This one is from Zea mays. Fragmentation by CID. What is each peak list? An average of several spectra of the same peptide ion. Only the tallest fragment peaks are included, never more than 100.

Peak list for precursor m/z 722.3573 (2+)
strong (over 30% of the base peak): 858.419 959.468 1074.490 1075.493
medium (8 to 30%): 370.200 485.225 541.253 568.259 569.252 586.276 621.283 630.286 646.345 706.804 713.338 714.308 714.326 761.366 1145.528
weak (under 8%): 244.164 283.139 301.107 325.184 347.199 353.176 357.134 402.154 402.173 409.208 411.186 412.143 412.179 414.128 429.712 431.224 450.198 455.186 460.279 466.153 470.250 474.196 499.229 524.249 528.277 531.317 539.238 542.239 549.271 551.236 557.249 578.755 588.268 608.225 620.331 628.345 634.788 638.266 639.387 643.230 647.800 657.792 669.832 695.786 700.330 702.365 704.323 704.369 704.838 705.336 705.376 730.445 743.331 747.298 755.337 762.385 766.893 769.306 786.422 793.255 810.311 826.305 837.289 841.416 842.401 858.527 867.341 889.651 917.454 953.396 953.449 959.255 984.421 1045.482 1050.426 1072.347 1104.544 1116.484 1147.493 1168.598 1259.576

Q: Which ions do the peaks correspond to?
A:
347.199 y3
460.279 y4
531.317 y5
646.345 y6
761.366 y7
858.419 y8
429.712 y8++
959.468 y9
1074.490 y10
1145.528 y11
1259.576 y12
630.286 y12++
370.200 b4
485.225 b5
586.276 b6
984.421 b10
621.283 y12-H2O++
353.176 b4-NH3
568.259 b6-H2O
569.252 b6-NH3
713.338 precursor-H2O++
301.107 NAD internal
402.154 NADT internal
1075.493 y10 M+1

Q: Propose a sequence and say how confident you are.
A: LANADTPDDALTAR
Estimated probability: 99%

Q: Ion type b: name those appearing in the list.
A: b4, b5, b6 and b10.